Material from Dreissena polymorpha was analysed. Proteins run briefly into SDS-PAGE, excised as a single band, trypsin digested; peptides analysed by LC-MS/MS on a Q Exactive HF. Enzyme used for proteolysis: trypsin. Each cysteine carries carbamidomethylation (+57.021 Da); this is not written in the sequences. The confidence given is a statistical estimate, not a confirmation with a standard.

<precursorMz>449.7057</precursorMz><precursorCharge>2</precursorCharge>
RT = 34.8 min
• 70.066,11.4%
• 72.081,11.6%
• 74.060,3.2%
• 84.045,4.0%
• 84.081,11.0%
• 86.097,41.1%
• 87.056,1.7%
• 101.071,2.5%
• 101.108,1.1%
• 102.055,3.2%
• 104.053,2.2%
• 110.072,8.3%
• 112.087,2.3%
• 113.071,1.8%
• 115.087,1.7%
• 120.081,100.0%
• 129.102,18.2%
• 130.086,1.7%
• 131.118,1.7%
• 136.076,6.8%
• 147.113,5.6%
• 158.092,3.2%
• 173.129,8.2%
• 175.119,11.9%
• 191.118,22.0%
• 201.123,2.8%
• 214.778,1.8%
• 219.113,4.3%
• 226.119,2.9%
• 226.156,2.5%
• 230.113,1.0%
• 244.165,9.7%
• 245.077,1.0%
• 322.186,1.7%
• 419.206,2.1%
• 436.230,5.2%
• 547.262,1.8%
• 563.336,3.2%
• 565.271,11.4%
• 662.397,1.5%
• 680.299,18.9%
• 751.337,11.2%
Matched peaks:
immonium E-H2O: 84.05
immonium N: 87.06
immonium E: 102.06
immonium R-NH3: 112.09
immonium F: 120.08
y1-NH3: 158.09
y1: 175.12
a2: 191.12
b2: 219.11
int(DE): 245.08
y2: 322.19
y3-NH3: 419.21
y3: 436.23
y4-H2O: 547.26
y4: 565.27
y5: 680.30
y6: 751.34
ID: FADENFR, probability 99%
Matched intensity: 56%
Protein: Peptidyl-prolyl cis-trans isomerase (DPMN_174278, A0A9D4E601)
Protein's organism: Dreissena polymorpha
Observed mass: 897.397 Da